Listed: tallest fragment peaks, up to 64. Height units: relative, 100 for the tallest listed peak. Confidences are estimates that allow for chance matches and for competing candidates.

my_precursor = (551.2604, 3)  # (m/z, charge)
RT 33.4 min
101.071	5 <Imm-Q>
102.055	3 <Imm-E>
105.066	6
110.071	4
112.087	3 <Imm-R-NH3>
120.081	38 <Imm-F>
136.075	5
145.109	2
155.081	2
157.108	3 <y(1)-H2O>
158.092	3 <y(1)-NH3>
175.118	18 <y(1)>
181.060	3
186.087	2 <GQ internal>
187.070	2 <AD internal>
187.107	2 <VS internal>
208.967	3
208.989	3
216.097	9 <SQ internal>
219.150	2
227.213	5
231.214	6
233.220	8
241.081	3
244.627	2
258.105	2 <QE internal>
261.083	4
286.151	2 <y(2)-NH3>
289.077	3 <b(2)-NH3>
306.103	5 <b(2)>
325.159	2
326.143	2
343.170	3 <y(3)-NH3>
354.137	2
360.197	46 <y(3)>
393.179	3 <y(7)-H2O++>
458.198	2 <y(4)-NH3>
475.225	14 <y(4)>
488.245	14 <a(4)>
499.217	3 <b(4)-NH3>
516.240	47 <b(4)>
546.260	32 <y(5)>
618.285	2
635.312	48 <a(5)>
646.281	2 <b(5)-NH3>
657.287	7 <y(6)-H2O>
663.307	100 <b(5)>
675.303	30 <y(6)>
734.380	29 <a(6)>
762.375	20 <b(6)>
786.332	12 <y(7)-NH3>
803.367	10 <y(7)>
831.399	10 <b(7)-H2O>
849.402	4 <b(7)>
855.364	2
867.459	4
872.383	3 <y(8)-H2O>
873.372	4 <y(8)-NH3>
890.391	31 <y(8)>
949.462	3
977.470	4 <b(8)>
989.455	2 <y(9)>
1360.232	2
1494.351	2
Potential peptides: {"RC[Methylthio]PLFVSQEADGQR": "very strong, 99%"}
Formula: C68H110N22O22S2
Monoisotopic mass: 1650.7606 Da
Matched intensity: 88%
Neutral mass: 1650.759 Da

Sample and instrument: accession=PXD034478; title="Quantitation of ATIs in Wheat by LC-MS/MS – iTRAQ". Organisms in this study: Triticum aestivum and Triticum turgidum subsp. durum. Sample details: material: wholemeal flour (grain); extract: total extractable protein (50% 1-propanol, Tris-HCl, DTT), tryptic peptides; itraq mix: control cultivar (114, 116) and ATI-silenced line (115, 117). Protease for the digest: trypsin. Recorded on Q Exactive HF.